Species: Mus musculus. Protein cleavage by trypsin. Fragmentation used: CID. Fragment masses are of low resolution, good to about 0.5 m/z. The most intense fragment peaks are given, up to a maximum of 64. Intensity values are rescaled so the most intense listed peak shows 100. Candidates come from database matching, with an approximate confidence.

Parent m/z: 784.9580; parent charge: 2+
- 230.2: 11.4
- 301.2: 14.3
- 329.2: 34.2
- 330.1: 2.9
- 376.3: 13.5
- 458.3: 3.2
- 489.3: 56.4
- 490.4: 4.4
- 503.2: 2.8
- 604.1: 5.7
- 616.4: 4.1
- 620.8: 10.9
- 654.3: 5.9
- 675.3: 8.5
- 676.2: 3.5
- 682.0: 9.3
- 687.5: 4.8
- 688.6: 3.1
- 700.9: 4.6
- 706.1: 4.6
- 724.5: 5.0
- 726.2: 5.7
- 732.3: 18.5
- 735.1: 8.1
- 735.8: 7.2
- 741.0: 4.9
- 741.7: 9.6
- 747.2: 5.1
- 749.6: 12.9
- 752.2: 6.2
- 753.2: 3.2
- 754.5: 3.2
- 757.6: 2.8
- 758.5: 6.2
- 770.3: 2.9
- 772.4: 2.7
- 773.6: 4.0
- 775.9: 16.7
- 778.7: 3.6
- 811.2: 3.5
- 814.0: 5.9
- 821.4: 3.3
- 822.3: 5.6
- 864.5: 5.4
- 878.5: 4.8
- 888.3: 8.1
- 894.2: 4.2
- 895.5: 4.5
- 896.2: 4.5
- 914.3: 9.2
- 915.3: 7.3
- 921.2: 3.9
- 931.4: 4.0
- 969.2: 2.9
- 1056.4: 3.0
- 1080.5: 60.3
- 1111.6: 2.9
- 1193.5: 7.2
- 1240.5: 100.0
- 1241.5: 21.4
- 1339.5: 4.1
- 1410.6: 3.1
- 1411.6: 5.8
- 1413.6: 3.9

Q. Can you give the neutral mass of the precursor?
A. It comes to 1567.901 Da, via (m/z − 1.00728) × 2.

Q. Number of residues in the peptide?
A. The peptide has 10 residues.

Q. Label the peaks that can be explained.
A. 1240.5 = y9, 1080.5 = b8, 489.3 = y2, 329.2 = b1, 1241.5 = y9 isotope, 775.9 = precursor-H2O++, 301.2 = a1, 376.3 = y1, 620.8 = y9++, 675.3 = y4, 1193.5 = b9, 822.3 = y5, 747.2 = b5, 490.4 = y2 isotope, 894.2 = b6, 676.2 = y4 isotope, 1056.4 = y7

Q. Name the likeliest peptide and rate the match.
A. {"[TMT6plex]-VPSSFFADIK[TMT6plex]": "near certain"}

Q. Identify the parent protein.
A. Receptor-type tyrosine-protein phosphatase N2 (Ptprn2, P80560), residues 525 to 534.

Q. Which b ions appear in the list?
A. b1, b5, b6, b8 and b9.